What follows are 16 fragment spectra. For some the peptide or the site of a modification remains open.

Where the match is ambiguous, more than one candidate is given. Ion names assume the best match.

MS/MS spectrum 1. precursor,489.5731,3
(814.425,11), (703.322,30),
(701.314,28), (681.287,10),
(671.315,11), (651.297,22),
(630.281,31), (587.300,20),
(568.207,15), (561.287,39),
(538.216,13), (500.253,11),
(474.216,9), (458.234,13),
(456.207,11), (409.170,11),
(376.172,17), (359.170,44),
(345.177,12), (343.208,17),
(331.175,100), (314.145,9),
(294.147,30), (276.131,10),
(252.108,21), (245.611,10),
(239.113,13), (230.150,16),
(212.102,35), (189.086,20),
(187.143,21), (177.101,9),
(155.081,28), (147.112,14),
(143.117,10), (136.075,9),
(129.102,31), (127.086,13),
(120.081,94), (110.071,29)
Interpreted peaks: no assignments
Peptide: unknown

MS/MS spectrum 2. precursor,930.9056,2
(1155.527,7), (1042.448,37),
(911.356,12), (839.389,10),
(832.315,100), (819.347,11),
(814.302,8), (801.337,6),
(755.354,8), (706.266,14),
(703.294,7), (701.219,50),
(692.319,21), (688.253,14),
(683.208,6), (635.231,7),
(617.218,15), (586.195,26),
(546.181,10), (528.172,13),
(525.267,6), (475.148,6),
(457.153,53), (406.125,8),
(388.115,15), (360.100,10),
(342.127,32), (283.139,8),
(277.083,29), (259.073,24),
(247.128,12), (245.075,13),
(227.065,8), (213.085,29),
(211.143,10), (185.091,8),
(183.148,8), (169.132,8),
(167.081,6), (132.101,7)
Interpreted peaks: no assignments
Peptide: unidentified

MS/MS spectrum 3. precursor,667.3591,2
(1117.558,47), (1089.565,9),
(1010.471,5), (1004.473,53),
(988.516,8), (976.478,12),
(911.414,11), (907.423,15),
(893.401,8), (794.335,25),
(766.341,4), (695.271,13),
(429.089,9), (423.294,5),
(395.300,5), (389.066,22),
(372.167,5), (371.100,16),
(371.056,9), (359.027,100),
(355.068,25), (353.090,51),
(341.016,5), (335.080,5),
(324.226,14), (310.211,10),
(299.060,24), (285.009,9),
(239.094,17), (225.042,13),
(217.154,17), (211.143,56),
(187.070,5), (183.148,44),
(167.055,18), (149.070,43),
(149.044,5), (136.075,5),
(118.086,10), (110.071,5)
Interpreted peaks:
* 118.086 = y1
* 217.154 = y2
* 911.414 = y10
* 211.143 = b2
* 324.226 = b3
* 423.294 = b4
* 988.516 = b11
* 1117.558 = b12
* 893.401 = y10-18
* 183.148 = a2
* 395.300 = a4
* 1089.565 = a12
* 310.211 = int PLV
* 110.071 = imm(H)
Peptide: LPLVGGHEGAGEVV (very likely, 90%)
Theoretical neutral mass: 1332.7038 Da
Protein match: alcohol dehydrogenase (DASC09_031580, A0AAV5QNU6)

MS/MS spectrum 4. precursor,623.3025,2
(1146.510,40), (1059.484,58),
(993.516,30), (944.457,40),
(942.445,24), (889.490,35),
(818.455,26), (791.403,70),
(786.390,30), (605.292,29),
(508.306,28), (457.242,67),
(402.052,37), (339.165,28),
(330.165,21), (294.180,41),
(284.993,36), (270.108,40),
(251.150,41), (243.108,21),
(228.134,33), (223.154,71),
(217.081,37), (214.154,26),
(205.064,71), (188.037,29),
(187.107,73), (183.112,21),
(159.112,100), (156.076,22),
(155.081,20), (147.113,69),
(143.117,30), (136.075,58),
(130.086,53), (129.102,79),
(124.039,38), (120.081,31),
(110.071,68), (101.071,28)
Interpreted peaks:
* 147.113 = y1
* 294.180 = y2
* 457.242 = y3
* 944.457 = y8
* 1059.484 = y9
* 1146.510 = y10
* 187.107 = b2
* 129.102 = y1-18
* 130.086 = y1-17
* 159.112 = a2
* 120.081 = imm(F)
* 136.075 = imm(Y)
Peptide: VSDGSSE[Methyl]IYFK (toss-up, 40%) / VSD[Methyl]GSSEIYFK (long shot, 30%)

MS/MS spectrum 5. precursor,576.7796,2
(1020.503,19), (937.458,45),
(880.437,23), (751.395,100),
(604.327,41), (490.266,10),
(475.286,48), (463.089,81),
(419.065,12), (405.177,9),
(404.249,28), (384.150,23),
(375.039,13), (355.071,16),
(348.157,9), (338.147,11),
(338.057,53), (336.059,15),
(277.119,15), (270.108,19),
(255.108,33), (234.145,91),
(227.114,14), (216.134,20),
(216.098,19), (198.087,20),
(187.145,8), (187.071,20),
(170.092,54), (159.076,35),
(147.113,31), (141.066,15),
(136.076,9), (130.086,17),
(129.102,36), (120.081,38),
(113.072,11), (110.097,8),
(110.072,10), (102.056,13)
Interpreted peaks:
* 147.113 = y1
* 234.145 = y2
* 404.249 = y4
* 475.286 = y5
* 604.327 = y6
* 751.395 = y7
* 880.437 = y8
* 937.458 = y9
* 216.098 = b3
* 129.102 = y1-18
* 130.086 = y1-17
* 216.134 = y2-18
* 1020.503 = y10-18
* 198.087 = b3-18
* 255.108 = b4-18
* 384.150 = b5-18
* 141.066 = int GT-18
* 159.076 = int GT
* 187.071 = int GE
* 277.119 = int EF
* 348.157 = int FEA
* 405.177 = int FEAG
* 102.056 = imm(E)
* 120.081 = imm(F)
Peptide: GGTGEFEAGISK (near certain, 99%)
Theoretical neutral mass: 1151.5459 Da

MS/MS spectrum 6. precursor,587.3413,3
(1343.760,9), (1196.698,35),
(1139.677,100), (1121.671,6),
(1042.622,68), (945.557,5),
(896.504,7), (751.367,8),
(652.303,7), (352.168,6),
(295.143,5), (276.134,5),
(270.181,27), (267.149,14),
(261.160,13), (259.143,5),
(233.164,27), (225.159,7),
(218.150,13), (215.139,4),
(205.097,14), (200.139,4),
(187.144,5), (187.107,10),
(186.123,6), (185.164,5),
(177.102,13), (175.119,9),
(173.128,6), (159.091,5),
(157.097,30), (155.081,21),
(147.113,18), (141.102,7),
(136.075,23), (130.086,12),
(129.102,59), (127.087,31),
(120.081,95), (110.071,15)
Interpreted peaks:
* 147.113 = y1
* 218.150 = y2
* 1042.622 = y10
* 1139.677 = y11
* 1196.698 = y12
* 1343.760 = y13
* 157.097 = b2
* 270.181 = b3
* 130.086 = y1-17
* 200.139 = y2-18
* 1121.671 = y11-18
* 129.102 = a2
* 127.087 = int GP-28
* 155.081 = int GP
* 177.102 = int FG-28
* 187.144 = int TL-28
* 205.097 = int FG
* 215.139 = int TL
* 233.164 = int LF-28
* 261.160 = int LF
* 267.149 = int FF-28
* 295.143 = int FF
* 352.168 = int FFG
* 120.081 = imm(F)
Peptide: GVLFFGPPGTGK[Carbamidomethyl]TLLAK (likely, 65%)

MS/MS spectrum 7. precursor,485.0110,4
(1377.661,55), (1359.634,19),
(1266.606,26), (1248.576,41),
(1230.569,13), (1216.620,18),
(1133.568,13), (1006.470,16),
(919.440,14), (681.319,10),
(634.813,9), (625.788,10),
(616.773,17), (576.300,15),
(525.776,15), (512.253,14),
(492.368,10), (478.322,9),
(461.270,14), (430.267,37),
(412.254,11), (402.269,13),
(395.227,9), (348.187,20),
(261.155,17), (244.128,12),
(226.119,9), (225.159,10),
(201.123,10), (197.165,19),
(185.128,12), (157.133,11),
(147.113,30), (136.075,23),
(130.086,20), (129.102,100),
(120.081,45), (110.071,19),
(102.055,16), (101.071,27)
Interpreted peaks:
* 147.113 = y1
* 261.155 = y2
* 348.187 = y3
* 461.270 = y4
* 576.300 = y10^2
* 430.267 = b4
* 129.102 = y1-18
* 130.086 = y1-17
* 244.128 = y2-17
* 1377.661 = y12-17
* 225.159 = b2-17
* 412.254 = b4-18
* 402.269 = a4
* 101.071 = imm(Q)
Peptide: KISTIQDILPSLELSNK, carrying a calcium ion in place of two protons (+37.947 Da) at an undetermined site (toss-up, 40%)

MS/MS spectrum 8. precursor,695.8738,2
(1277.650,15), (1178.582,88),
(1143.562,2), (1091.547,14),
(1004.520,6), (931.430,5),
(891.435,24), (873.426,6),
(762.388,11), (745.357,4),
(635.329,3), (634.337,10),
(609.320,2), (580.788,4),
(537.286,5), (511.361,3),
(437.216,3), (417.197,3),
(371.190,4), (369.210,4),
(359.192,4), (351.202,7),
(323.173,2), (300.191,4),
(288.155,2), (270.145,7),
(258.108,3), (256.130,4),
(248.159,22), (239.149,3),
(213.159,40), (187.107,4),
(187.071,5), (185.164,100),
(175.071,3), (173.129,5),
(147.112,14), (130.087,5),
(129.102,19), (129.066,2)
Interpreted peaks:
* 147.112 = y1
* 634.337 = y5
* 762.388 = y6
* 891.435 = y7
* 1004.520 = y8
* 1091.547 = y9
* 1178.582 = y10
* 1277.650 = y11
* 213.159 = b2
* 300.191 = b3
* 129.102 = y1-18
* 130.087 = y1-17
* 359.192 = y3-18
* 873.426 = y7-18
* 437.216 = y7-18^2
* 580.788 = y10-18^2
* 369.210 = b4-18
* 185.164 = a2
* 175.071 = int SS
* 187.107 = int VS
* 258.108 = int EQ
* 270.145 = int SSI-18
* 288.155 = int SSI
* 371.190 = int IEQ
* 417.197 = int SSIE
Peptide: IVSSIEQKEE[Methyl]SK (toss-up, 50%) / IVSSIEQKE[Methyl]ESK (long shot, 5%)

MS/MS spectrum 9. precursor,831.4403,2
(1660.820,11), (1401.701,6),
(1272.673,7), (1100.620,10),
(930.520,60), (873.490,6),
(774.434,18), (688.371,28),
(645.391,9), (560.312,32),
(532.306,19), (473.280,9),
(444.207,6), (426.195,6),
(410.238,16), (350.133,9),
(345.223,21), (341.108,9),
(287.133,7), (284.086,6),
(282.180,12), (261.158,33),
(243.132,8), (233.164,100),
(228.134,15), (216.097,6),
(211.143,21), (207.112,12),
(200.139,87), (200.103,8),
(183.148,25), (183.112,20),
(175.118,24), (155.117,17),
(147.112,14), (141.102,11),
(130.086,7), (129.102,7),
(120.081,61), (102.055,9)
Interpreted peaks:
* 147.112 = y1
* 532.306 = y5
* 645.391 = y6
* 774.434 = y7
* 873.490 = y8
* 930.520 = y9
* 1100.620 = y11
* 1272.673 = y13
* 1401.701 = y14
* 261.158 = b2
* 129.102 = y1-18
* 130.086 = y1-17
* 233.164 = a2
* 200.103 = int QA
* 216.097 = int SQ
* 228.134 = int GIG
* 243.132 = int IE
* 287.133 = int SQA
* 102.055 = imm(E)
* 120.081 = imm(F)
Peptide: FIEGDGIGVEISQAVK (near certain, 99%)
Theoretical neutral mass: 1660.8672 Da
Protein match: Isocitrate dehydrogenase [NAD] subunit 2, mitochondrial (DASC09_009100, A0AAV5QGK1)

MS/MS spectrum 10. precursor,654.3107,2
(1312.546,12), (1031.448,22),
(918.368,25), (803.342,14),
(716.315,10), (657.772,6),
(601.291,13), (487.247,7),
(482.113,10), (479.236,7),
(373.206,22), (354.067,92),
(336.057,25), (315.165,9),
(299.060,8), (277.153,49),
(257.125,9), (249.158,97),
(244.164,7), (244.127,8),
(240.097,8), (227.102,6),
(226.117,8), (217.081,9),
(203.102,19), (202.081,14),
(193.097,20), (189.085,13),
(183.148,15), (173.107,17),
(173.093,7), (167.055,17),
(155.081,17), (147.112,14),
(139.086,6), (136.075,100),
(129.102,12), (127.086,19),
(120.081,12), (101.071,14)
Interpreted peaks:
* 147.112 = y1
* 373.206 = y3
* 487.247 = y4
* 601.291 = y5
* 716.315 = y6
* 803.342 = y7
* 918.368 = y8
* 1031.448 = y9
* 277.153 = b2
* 129.102 = y1-18
* 249.158 = a2
* 227.102 = int PE
* 136.075 = imm(Y)
Peptide: IYIDSN[Deamidated]NNPEK (very likely, 95%)
Theoretical neutral mass: 1306.6041 Da
Protein match: Clathrin heavy chain (DASC09_028670, A0AAV5QLW8)

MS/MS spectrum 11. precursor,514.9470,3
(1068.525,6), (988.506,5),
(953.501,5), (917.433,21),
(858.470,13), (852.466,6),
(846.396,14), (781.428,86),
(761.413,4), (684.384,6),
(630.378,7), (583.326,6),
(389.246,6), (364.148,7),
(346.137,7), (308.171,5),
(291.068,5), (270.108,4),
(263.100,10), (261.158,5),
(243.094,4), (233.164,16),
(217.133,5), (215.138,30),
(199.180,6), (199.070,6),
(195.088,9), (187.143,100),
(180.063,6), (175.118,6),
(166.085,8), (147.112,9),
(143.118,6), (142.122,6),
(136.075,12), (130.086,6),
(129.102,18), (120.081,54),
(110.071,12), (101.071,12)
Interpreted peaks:
* 175.118 = y1
* 389.246 = y3
* 583.326 = y5
* 684.384 = y6
* 781.428 = y7
* 852.466 = y8
* 953.501 = y9
* 1068.525 = y10
* 215.138 = b2
* 187.143 = a2
* 195.088 = int GH
* 233.164 = int IF-28
* 261.158 = int IF
* 263.100 = int FD
* 346.137 = int FDT-18
* 364.148 = int FDT
* 110.071 = imm(H)
* 120.081 = imm(F)
Peptide: TIIFDTAPTGHTLR (near certain, 99%)
Theoretical neutral mass: 1541.8202 Da
Protein match: Guanine nucleotide exchange factor (DASC09_038700, A0AAV5QQH0)

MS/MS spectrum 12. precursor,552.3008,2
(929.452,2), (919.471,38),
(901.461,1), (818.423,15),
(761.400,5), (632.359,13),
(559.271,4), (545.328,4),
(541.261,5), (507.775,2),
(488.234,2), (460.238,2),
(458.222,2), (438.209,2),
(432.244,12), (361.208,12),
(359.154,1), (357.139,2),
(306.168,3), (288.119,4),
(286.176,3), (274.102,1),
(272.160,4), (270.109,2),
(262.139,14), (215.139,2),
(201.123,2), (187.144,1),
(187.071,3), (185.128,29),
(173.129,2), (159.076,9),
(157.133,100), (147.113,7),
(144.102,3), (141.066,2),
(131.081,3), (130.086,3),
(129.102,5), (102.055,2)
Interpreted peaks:
* 147.113 = y1
* 262.139 = y2
* 361.208 = y3
* 432.244 = y4
* 545.328 = y5
* 632.359 = y6
* 761.400 = y7
* 818.423 = y8
* 919.471 = y9
* 460.238 = y9^2
* 185.128 = b2
* 286.176 = b3
* 559.271 = b6
* 129.102 = y1-18
* 130.086 = y1-17
* 901.461 = y9-18
* 507.775 = y10-18^2
* 541.261 = b6-18
* 157.133 = a2
* 131.081 = int TG-28
* 141.066 = int TG-18
* 159.076 = int TG
* 173.129 = int SL-28
* 187.071 = int GE
* 187.144 = int IT-28
* 201.123 = int SL
* 215.139 = int IT
* 270.109 = int TGE-18
* 272.160 = int ITG
* 274.102 = int GES
* 288.119 = int TGE
* 102.055 = imm(E)
Peptide: AITGESLAVDK (near certain, 99%)
Theoretical neutral mass: 1102.5870 Da
Protein match: Plasma membrane ATPase (DASC09_048750, A0AAV5QTI6)

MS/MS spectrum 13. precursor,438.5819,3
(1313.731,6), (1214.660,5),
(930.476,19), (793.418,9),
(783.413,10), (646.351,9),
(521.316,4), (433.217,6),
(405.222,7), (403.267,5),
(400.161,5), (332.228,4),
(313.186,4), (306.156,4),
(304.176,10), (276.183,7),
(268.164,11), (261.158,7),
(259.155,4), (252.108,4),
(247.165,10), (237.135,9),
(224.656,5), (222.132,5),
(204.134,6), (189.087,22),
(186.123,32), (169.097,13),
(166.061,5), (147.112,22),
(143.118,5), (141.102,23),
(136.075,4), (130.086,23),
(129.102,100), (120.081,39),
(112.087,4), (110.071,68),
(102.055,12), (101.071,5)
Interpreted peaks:
* 147.112 = y1
* 332.228 = y3
* 403.267 = y4
* 646.351 = y6
* 793.418 = y7
* 930.476 = y8
* 1214.660 = y10
* 521.316 = b4
* 783.413 = b6
* 129.102 = y1-18
* 130.086 = y1-17
* 268.164 = b2-17
* 1313.731 = precursor
* 186.123 = int GK
* 237.135 = int VH
* 400.161 = int HFD
* 101.071 = imm(Q)
* 110.071 = imm(H)
* 120.081 = imm(F)
Peptide: VK[Carbamidomethyl]VHFDQAGKK (likely, 70%)

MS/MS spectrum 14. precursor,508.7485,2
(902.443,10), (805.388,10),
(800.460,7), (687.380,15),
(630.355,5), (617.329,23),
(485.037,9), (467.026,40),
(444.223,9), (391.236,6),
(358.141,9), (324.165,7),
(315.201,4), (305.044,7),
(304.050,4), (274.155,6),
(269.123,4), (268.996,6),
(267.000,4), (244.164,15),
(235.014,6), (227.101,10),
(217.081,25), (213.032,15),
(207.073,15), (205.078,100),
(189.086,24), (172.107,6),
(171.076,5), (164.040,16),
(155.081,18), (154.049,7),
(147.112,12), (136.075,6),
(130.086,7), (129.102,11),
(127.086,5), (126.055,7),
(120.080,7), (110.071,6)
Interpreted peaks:
* 147.112 = y1
* 391.236 = y3
* 617.329 = y5
* 805.388 = y7
* 902.443 = y8
* 269.123 = b4
* 129.102 = y1-18
* 130.086 = y1-17
Peptide: GGPGMPEMLK (very likely, 90%)
Theoretical neutral mass: 1015.4831 Da
Protein match: dihydroxy-acid dehydratase (DASC09_048120, A0AAV5QSD2)

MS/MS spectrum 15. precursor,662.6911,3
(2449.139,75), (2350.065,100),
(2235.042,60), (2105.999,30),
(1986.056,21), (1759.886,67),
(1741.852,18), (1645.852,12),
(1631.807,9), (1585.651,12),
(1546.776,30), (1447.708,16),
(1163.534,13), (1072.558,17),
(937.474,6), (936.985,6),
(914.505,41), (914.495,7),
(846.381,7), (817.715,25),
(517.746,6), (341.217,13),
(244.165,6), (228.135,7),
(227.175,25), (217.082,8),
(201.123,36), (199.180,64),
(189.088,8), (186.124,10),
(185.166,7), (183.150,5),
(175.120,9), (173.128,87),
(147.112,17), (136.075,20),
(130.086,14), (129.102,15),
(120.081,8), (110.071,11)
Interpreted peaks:
* 147.112 = y1
* 914.505 = y8
* 1447.708 = y13
* 1546.776 = y14
* 1645.852 = y15
* 1759.886 = y16
* 936.985 = y17^2
* 227.175 = b2
* 341.217 = b3
* 1072.558 = b10
* 129.102 = y1-18
* 130.086 = y1-17
* 199.180 = a2
* 1986.056 = precursor
Peptide: IINVVGEPIDERGPINTK plus a sodium ion in place of a proton (+21.982 Da), site not determined (toss-up, 40%)

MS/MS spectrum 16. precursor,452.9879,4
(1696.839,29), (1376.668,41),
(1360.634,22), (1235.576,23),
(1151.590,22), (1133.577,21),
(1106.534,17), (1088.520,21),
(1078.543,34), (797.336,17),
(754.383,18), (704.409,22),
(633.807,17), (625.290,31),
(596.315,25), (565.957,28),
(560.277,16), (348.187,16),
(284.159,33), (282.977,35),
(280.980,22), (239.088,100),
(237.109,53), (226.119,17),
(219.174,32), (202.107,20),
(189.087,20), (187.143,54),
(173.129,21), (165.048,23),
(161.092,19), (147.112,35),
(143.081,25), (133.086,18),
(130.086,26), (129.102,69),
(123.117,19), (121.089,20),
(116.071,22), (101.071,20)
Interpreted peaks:
* 147.112 = y1
* 348.187 = y3
* 633.807 = y11^2
* 754.383 = y13^2
* 1106.534 = b10
* 129.102 = y1-18
* 130.086 = y1-17
* 1376.668 = y12-18
* 284.159 = b3-18
* 1088.520 = b10-18
* 173.129 = a2
* 1078.543 = a10
* 101.071 = imm(Q)
Peptide: ISTIQDILPSLELSNK with a calcium ion in place of two protons (+37.947 Da); the site is not settled (toss-up, 40%)

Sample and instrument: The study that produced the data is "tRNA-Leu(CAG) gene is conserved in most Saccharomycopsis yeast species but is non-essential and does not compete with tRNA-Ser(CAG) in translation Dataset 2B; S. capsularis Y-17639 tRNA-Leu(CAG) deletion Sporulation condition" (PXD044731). organism=Saccharomycopsis capsularis. Digested with trypsin. The measurements were made on Q Exactive. Fragment peaks have been charge-reduced to 1+ wherever their charge could be determined.